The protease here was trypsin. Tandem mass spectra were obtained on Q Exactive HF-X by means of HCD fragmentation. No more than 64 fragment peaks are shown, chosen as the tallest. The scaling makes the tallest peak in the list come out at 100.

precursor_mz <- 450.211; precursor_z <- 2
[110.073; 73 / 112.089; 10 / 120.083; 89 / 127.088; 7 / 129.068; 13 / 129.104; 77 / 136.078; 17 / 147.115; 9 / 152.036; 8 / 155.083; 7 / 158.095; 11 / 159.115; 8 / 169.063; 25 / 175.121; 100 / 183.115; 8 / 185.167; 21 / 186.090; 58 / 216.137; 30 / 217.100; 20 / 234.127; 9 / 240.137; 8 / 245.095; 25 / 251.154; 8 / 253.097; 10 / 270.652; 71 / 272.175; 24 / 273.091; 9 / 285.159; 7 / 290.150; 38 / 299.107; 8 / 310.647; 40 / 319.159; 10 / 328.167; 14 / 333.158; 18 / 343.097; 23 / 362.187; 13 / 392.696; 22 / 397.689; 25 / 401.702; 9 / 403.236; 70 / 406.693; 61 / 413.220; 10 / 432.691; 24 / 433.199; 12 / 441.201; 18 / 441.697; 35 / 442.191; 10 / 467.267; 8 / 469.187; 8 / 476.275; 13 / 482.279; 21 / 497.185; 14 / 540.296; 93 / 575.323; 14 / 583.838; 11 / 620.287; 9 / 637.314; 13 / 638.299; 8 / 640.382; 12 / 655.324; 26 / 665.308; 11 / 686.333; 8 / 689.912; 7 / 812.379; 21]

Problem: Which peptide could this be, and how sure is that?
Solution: {"N[-17.0265]FDHLDR": 0.90}

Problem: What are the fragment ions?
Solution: y1 175.12, y4 540.30, Imm-F 120.08, Imm-H 110.07, y4^2 270.65, y3 403.24, y2 290.15, p-NH3^2 441.70, y5 655.32, b2 245.10, b3-NH3 343.10, y6-H2O^2 392.70, a2 217.10, p-H2O^2 441.20, b4 497.19, y5^2 328.17, y5-H2O 637.31, y1-NH3 158.10, Imm-R-NH3 112.09, y5-H2O^2 319.16, internal DH 253.10, y6^2 401.70, a4 469.19, internal HL 251.15, y5-NH3 638.30